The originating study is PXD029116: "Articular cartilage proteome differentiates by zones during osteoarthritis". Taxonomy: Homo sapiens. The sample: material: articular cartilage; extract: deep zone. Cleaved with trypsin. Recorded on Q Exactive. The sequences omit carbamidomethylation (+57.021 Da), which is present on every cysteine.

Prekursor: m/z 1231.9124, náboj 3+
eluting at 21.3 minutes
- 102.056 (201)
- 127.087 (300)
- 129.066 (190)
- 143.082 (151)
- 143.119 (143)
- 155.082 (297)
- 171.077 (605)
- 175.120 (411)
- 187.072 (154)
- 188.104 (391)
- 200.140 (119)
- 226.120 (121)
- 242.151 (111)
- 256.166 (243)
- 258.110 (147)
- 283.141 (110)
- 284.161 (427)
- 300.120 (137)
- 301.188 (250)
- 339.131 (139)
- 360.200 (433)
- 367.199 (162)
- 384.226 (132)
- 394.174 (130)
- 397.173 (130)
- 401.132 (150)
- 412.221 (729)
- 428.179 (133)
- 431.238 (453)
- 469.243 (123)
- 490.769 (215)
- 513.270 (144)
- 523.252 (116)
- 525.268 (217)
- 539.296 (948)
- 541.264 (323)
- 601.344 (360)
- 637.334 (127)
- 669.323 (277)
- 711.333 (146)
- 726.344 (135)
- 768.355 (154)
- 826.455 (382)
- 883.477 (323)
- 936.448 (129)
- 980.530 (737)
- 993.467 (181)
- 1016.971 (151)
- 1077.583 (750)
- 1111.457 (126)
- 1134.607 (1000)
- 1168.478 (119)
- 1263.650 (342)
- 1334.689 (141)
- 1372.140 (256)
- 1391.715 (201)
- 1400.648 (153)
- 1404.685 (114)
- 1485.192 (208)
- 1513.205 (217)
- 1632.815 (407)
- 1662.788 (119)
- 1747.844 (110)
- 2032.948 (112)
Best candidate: AGEP(+15.99)GLQGPAGPP(+15.99)GEKGEP(+15.99)GDDGPSGAEGPPGPQGLAGQR
How sure: moderate
Precursor neutral mass: 3692.715 Da
Fragment annotation:
m/z 1134.607: y_12
m/z 539.296: y_11 2+
m/z 1077.583: y_11
m/z 980.530: y_10
m/z 412.221: internal P(+15.99)GLQ
m/z 171.077: internal P(+15.99)G
m/z 431.238: y_4
m/z 360.200: y_3
m/z 284.161: internal P(+15.99)GL
m/z 175.120: y_1
m/z 1632.815: y_18
m/z 826.455: y_8
m/z 601.344: y_6
m/z 1263.650: y_13
m/z 541.264: b_6
m/z 883.477: y_9
m/z 127.087: internal GP-CO
m/z 155.082: internal GP
m/z 669.323: b_7
m/z 1372.140: y_29 2+
m/z 525.268: internal PP(+15.99)GEK
m/z 1513.205: y_33 2+
m/z 490.769: y_10 2+
m/z 1391.715: y_15
m/z 102.056: imm E
m/z 129.066: b_2
m/z 187.072: internal GE
m/z 1400.648: y_30 2+
m/z 1016.971: y_22 2+
m/z 143.082: internal P(+15.99)G-CO
m/z 401.132: internal P(+15.99)GDD
m/z 258.110: b_3
m/z 513.270: a_6
m/z 1334.689: y_14
m/z 300.120: internal GEP(+15.99)
m/z 726.344: b_8
m/z 428.179: b_5
m/z 397.173: internal PP(+15.99)GE
m/z 469.243: internal P(+15.99)GLQG
m/z 226.120: internal PQ
m/z 523.252: b_6-H2O
m/z 2032.948: y_22
m/z 242.151: internal LQ
m/z 283.141: internal QGP
m/z 1747.844: y_19